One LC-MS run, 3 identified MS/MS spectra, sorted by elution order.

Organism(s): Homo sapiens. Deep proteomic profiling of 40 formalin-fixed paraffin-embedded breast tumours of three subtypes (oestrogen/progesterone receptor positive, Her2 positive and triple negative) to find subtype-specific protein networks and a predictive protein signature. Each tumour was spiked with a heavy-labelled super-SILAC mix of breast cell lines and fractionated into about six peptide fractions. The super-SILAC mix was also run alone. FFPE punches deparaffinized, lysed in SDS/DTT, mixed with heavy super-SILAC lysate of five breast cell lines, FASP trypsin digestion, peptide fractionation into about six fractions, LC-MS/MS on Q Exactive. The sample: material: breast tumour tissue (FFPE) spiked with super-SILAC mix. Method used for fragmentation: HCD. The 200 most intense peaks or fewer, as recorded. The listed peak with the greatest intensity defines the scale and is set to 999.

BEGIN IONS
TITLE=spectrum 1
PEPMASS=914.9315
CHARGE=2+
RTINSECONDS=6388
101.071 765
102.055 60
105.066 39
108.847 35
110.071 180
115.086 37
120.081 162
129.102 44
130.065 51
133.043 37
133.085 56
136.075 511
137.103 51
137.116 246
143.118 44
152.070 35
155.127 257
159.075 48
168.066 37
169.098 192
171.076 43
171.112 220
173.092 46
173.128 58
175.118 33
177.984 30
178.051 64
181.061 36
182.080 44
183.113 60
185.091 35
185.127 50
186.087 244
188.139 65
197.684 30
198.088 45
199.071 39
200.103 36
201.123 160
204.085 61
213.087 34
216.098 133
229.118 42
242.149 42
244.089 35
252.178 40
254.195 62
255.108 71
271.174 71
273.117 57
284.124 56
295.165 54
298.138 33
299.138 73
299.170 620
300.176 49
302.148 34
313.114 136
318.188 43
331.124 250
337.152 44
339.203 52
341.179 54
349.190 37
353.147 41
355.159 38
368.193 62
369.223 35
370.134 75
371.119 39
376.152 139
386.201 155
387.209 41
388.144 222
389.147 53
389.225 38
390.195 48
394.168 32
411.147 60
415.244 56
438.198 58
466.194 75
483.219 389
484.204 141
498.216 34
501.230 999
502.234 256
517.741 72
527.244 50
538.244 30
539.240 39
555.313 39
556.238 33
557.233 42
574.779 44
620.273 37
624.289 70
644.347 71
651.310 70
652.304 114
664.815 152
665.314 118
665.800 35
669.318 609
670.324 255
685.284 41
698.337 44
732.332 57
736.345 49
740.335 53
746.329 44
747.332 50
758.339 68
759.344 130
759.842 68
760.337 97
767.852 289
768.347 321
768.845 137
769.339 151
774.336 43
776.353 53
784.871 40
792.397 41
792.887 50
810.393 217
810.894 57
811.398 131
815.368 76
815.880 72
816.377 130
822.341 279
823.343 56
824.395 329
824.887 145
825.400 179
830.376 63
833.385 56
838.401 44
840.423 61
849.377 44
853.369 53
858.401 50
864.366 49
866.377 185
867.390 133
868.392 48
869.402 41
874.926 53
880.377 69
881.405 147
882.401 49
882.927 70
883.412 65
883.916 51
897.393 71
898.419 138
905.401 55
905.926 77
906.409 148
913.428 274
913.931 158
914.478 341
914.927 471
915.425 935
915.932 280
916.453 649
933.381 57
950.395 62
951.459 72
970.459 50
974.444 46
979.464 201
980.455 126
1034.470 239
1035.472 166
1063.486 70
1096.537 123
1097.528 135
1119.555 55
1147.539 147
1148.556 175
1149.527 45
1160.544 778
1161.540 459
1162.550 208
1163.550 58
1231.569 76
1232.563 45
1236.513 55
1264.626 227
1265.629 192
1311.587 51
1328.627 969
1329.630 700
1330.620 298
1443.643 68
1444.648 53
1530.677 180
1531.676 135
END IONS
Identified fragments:
182.080: y1 +Y
295.165: y2 +I
557.233: y4 +M(ox)D
685.284: y5 +Q
822.341: y6 +H
950.395: y7 +Q
1063.486: y8 +L
1160.544: y9 +P
1231.569: y10 +A
1328.627: y11 +P
664.815: y11(2+)
1443.643: y12 +D
1530.677: y13 +S
171.112: b2 +LG
299.170: b3 +Q
386.201: b4 +S
501.230: b5 +D
669.318: b7 +PA
767.852: b14(2+)
824.395: b15(2+) +I
758.339: y6-CH4SO
933.381: y7-NH3
1096.537: y9-CH4SO
1264.626: y11-CH4SO
1311.587: y11-NH3
849.377: y15-H2O(2+)
368.193: b4-H2O
483.219: b5-H2O
484.204: b5-NH3
651.310: b7-H2O
759.344: b14-NH3(2+)
815.880: b15-NH3(2+)
143.118: a2
271.174: a3
882.927: precursor-CH4SO(2+)
905.926: precursor-H2O(2+)
906.409: precursor-NH3(2+)
914.927: precursor(2+)
169.098: int(PA)
185.091: int(DP-CO)
186.087: int(GQ)
198.088: int(QS-H2O)
201.123: int(DI-CO)
213.087: int(DP)
216.098: int(QS)
229.118: int(DI)
242.149: int(LQ)
255.108: int(GQS-H2O)
273.117: int(GQS)
284.124: int(DPA)
313.114: int(QSD-H2O)
331.124: int(QSD)
339.203: int(PLQ)
376.152: int(M(ox)DI)
388.144: int(GQSD)
644.347: int(PAPLQH)
101.071: imm Q
110.071: imm H
136.075: imm Y
300.176: b3 M+1
389.147: int(GQSD) M+1
502.234: b5 M+1
665.314: y11(2+) M+1
670.324: b7 M+1
759.842: b14-NH3(2+) M+1
760.337: b14-NH3(2+) M+2
768.347: b14(2+) M+1
768.845: b14(2+) M+2
816.377: b15-NH3(2+) M+1
823.343: y6 M+1
915.425: precursor(2+) M+1
915.932: precursor(2+) M+2
1161.540: y9 M+1
1162.550: y9 M+2
1163.550: y9 M+3
1232.563: y10 M+1
1265.629: y11-CH4SO M+1
1329.630: y11 M+1
1444.648: y12 M+1
1531.676: y13 M+1
What it could be:
1) LGQSDPAPLQHQM(ox)DIY (99%)
Theoretical neutral mass: 1827.8461 Da; Precursor error: +1.3 ppm; Order not shown by the fragments: L1-G2, M13-D14

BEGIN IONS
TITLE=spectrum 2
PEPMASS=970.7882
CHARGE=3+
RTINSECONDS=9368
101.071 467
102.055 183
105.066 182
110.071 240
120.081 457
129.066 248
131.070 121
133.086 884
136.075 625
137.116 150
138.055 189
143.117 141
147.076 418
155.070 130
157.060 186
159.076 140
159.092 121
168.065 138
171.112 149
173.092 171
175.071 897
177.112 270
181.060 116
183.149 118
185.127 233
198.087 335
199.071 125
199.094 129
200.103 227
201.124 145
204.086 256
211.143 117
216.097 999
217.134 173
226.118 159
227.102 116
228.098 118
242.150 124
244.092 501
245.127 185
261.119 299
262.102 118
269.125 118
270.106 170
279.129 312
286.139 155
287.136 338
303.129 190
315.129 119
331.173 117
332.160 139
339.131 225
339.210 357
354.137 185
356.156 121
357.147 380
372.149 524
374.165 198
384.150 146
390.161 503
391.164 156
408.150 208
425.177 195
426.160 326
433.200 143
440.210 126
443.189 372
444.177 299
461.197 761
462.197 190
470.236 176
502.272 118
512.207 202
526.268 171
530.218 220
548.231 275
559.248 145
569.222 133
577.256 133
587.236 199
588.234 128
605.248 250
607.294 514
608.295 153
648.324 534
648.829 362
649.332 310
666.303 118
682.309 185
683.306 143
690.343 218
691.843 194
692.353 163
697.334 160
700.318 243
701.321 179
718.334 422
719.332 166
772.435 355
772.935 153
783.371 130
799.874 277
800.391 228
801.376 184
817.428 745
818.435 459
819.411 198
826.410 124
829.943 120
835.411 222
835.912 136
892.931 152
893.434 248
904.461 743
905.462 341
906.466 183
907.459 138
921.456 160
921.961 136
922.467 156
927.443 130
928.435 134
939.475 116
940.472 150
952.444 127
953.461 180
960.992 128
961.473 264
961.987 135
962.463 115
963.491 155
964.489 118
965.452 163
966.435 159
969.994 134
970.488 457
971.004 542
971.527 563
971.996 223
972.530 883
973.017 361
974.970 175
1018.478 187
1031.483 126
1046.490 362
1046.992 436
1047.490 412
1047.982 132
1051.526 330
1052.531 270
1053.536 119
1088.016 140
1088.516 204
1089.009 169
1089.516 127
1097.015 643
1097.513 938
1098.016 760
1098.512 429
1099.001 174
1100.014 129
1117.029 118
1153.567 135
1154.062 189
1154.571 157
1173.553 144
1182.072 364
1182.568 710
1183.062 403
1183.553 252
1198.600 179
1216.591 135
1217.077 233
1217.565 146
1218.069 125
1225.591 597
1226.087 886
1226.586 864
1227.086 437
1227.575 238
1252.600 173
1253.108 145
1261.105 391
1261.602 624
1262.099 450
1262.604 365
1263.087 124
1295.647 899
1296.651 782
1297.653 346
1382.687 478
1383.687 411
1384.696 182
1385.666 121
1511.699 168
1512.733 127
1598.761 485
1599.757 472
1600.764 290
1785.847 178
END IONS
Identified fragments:
357.147: y3 +HSN
470.236: y4 +L
607.294: y5 +H
817.428: y7 +PI
904.461: y8 +S
1051.526: y9 +F
526.268: y9(2+)
1198.600: y10 +F
1295.647: y11 +P
648.324: y11(2+)
1382.687: y12 +S
691.843: y12(2+)
1598.761: y14 +SE
799.874: y14(2+)
892.931: y16(2+) +SV
1046.490: y19(2+) +GSY
1097.015: y20(2+) +T
1153.567: y21(2+) +I
1182.072: y22(2+) +G
1225.591: y23(2+) +S
1261.105: y24(2+) +A
175.071: b2 +SS
262.102: b3 +S
390.161: b4 +Q
461.197: b5 +A
548.231: b6 +S
605.248: b7 +G
718.334: b8 +I
800.391: y7-NH3
965.452: y17-H2O(2+)
1088.016: y20-H2O(2+)
1173.553: y22-NH3(2+)
1216.591: y23-H2O(2+)
1217.077: y23-NH3(2+)
1252.600: y24-NH3(2+)
157.060: b2-H2O
244.092: b3-H2O
372.149: b4-H2O
443.189: b5-H2O
444.177: b5-NH3
530.218: b6-H2O
587.236: b7-H2O
700.318: b8-H2O
801.376: b9-H2O
147.076: a2
433.200: a5
577.256: a7
690.343: a8
143.117: int(GI-CO)
159.076: int(AS)
171.112: int(GI)
183.149: int(PI-CO)
198.087: int(SQ-H2O)
200.103: int(QA)
211.143: int(PI)
216.097: int(SQ)
217.134: int(PF-CO)
245.127: int(PF)
269.125: int(SQA-H2O)
287.136: int(SQA)
303.129: int(SSQ)
332.160: int(SPF)
374.165: int(SSQA)
101.071: imm Q
102.055: imm E
110.071: imm H
120.081: imm F
136.075: imm Y
391.164: b4 M+1
462.197: b5 M+1
588.234: b7-H2O M+1
608.295: y5 M+1
648.829: y11(2+) M+1
649.332: y11(2+) M+2
701.321: b8-H2O M+1
719.332: b8 M+1
818.435: y7 M+1
893.434: y16(2+) M+1
905.462: y8 M+1
906.466: y8 M+2
1046.992: y19(2+) M+1
1047.490: y19(2+) M+2
1052.531: y9 M+1
1053.536: y9 M+2
1088.516: y20-H2O(2+) M+1
1089.009: y20-H2O(2+) M+2
1089.516: y20-H2O(2+) M+3
1097.513: y20(2+) M+1
1098.016: y20(2+) M+2
1098.512: y20(2+) M+3
1154.062: y21(2+) M+1
1154.571: y21(2+) M+2
1182.568: y22(2+) M+1
1183.062: y22(2+) M+2
1226.087: y23(2+) M+1
1226.586: y23(2+) M+2
1227.086: y23(2+) M+3
1253.108: y24-NH3(2+) M+1
1261.602: y24(2+) M+1
1262.099: y24(2+) M+2
1262.604: y24(2+) M+3
1296.651: y11 M+1
1297.653: y11 M+2
1383.687: y12 M+1
1384.696: y12 M+2
1599.757: y14 M+1
1600.764: y14 M+2
What it could be:
1) SSSQASGITGSYSVSESPFFSPIHLHSN (99%)
Theoretical neutral mass: 2909.3468 Da; Precursor error: -1.4 ppm; Order not shown by the fragments: G10-Y12, S13-V14, S15-E16, P22-I23, H26-N28

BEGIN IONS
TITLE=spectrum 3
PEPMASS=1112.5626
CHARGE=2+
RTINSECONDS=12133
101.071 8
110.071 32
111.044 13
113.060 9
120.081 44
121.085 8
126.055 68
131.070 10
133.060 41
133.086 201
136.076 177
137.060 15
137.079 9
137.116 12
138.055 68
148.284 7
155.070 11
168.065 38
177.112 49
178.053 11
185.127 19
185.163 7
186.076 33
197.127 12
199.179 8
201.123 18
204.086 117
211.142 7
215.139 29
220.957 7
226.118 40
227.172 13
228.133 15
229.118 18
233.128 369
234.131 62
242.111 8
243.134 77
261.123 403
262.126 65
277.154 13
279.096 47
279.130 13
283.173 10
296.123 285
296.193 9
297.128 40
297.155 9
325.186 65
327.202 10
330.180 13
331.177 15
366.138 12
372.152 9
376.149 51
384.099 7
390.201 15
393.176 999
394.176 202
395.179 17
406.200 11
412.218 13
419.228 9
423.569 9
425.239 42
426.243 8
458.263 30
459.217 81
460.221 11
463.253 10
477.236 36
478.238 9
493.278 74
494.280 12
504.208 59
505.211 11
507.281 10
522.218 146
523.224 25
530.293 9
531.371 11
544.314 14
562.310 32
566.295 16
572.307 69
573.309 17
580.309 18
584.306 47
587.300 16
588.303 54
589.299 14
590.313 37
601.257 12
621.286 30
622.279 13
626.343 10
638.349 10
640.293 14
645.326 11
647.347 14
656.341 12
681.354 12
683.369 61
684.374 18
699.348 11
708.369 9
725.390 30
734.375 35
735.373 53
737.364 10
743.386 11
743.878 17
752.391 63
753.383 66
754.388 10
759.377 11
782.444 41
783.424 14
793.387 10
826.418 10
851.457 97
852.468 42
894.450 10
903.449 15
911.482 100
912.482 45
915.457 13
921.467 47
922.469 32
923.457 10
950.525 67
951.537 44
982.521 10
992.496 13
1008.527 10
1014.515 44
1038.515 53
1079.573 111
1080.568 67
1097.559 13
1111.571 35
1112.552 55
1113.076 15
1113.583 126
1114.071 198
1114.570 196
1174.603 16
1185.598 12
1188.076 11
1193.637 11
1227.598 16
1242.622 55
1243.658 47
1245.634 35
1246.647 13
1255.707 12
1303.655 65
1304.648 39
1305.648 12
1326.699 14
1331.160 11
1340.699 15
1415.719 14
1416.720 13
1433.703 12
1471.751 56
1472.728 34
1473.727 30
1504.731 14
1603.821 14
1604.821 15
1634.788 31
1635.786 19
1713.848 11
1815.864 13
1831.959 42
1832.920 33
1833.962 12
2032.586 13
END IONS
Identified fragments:
133.060: y1 +N
296.123: y2 +Y
393.176: y3 +P
522.218: y4 +E
621.286: y5 +V
1303.655: y12
1471.751: y14 +PA
1634.788: y15 +Y
243.134: b2 +LE
390.201: b3 +F
477.236: b4 +S
590.313: b5 +I
753.383: b6 +Y
921.467: b8 +PA
1245.634: b11 +PQV
1433.703: b13 +ST
1603.821: b15 +AV
1831.959: b17 +VE
279.096: y2-NH3
376.149: y3-NH3
504.208: y4-H2O
459.217: b4-H2O
572.307: b5-H2O
735.373: b6-H2O
903.449: b8-H2O
1415.719: b13-H2O
215.139: a2
725.390: a6
1112.552: precursor(2+)
201.123: int(SI)
226.118: int(PQ)
228.133: int(QV)
229.118: int(VE)
233.128: int(YP-CO)
261.123: int(YP)
277.154: int(IY)
297.155: int(APQ)
325.186: int(PQV)
412.218: int(PQVS)
425.239: int(VVEP)
493.278: int(PAPQV)
580.309: int(PAPQVS)
584.306: int(PQVSTA)
101.071: imm Q
120.081: imm F
136.076: imm Y
121.085: imm F M+1
137.079: imm Y M+1
234.131: int(YP-CO) M+1
262.126: int(YP) M+1
297.128: y2 M+1
394.176: y3 M+1
395.179: y3 M+2
426.243: int(VVEP) M+1
460.221: b4-H2O M+1
478.238: b4 M+1
494.280: int(PAPQV) M+1
505.211: y4-H2O M+1
523.224: y4 M+1
573.309: b5-H2O M+1
754.388: b6 M+1
922.469: b8 M+1
1246.647: b11 M+1
1304.648: y12 M+1
1305.648: y12 M+2
1416.720: b13-H2O M+1
1604.821: b15 M+1
1635.786: y15 M+1
What it could be:
1) LEFSIYPAPQVSTAVVEPYN (99%)
Theoretical neutral mass: 2223.1100 Da; Precursor error: +0.3 ppm; Order not shown by the fragments: L1-E2, P7-A8, P9-V11, S12-T13, A14-V15